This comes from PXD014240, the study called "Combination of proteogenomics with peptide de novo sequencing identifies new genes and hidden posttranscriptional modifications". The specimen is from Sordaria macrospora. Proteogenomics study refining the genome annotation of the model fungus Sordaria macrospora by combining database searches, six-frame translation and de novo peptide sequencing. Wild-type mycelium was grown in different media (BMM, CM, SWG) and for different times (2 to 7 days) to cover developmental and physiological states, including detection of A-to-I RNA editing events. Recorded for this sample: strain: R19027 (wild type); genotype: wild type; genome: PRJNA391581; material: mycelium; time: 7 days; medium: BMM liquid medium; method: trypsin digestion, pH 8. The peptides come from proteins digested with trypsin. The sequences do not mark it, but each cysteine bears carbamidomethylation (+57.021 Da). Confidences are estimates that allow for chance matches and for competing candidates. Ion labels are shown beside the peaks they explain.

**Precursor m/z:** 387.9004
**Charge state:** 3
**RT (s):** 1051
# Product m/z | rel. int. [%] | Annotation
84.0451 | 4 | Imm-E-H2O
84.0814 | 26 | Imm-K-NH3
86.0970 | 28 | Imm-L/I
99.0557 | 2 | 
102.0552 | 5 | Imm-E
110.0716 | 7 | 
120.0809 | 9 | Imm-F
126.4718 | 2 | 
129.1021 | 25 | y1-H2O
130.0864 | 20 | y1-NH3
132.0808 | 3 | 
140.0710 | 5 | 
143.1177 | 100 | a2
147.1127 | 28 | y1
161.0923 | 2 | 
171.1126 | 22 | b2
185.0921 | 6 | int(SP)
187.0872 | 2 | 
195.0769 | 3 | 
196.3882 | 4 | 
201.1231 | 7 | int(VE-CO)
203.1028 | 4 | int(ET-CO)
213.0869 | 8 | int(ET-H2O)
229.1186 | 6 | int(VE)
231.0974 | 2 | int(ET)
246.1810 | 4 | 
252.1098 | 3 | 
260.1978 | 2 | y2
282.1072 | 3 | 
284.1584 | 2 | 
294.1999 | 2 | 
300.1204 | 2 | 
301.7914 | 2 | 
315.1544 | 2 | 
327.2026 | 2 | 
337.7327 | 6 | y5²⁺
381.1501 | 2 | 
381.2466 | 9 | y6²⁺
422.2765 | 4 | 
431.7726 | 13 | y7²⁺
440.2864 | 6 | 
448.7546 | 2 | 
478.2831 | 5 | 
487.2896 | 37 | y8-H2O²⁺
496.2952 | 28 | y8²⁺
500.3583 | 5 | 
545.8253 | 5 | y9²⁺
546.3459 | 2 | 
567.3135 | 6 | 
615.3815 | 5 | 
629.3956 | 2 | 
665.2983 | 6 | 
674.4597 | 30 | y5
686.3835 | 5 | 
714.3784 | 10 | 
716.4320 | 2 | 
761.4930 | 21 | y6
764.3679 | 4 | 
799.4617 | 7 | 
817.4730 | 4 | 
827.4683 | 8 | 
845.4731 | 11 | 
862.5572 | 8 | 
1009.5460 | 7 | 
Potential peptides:
  AVETSPK[Trimethyl]FIK (prob. 85%)
Mods: trimethylation on K7; Theoretical neutral mass: 1160.6805 Da; Precursor mass error: -1.0 ppm; Species: Sordaria macrospora; Measured neutral mass: 1160.679 Da; Residues the ladder does not order: P6-F8